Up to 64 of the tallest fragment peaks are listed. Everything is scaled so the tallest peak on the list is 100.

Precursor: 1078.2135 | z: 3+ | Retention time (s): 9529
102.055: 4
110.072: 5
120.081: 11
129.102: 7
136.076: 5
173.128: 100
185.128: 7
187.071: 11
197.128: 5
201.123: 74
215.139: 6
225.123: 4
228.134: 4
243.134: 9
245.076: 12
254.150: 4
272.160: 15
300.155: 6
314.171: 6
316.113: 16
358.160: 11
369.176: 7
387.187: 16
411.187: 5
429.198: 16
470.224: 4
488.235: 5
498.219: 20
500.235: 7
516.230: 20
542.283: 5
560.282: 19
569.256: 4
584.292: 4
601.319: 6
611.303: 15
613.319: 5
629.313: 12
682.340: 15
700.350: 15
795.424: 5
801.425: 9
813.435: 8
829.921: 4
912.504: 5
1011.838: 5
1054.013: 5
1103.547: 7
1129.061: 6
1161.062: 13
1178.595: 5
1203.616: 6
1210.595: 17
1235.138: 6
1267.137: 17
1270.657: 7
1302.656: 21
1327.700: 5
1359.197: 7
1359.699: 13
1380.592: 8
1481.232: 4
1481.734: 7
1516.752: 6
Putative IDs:
- SLADELALVDVLEDKLKGEM[Oxidation]MDLQHGSLF | 45%
- SLADELALVDVLEDKLKGEMM[Oxidation]DLQHGSLF | 45%
Localization is not certain.
From protein: L-lactate dehydrogenase B chain (LDHB, P07195); Neutral mass: 3231.619 Da
Fragment annotation (best match):
y5: 560.282
y7: 801.425
y12: 1380.592
y18^2: 1054.013
y19^2: 1103.547
y20^2: 1161.062
y21^2: 1210.595
y22^2: 1267.137
y23^2: 1302.656
y24^2: 1359.197
y26^2: 1481.232
y27^2: 1516.752
b2: 201.123
b3: 272.160
b4: 387.187
b5: 516.230
b6: 629.313
b7: 700.350
b8: 813.435
b9: 912.504
y20-CH4SO^2: 1129.061
y21-CH4SO^2: 1178.595
y22-CH4SO^2: 1235.138
y23-CH4SO^2: 1270.657
b3-H2O: 254.150
b4-H2O: 369.176
b5-H2O: 498.219
b6-H2O: 611.303
b7-H2O: 682.340
b8-H2O: 795.424
a2: 173.128
a5: 488.235
a6: 601.319
LA internal: 185.128
AD internal: 187.071
EL-CO internal: 215.139
EL-H2O internal: 225.123
EL internal: 243.134
DE internal: 245.076
LAD internal: 300.155
ELA internal: 314.171
ADE internal: 316.113
DEL internal: 358.160
LADE internal: 429.198
imm E: 102.055
imm H: 110.072
imm F: 120.081
y24^2 isotope: 1359.699
y26^2 isotope: 1481.734

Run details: Species: Homo sapiens. Acquired with HCD fragmentation.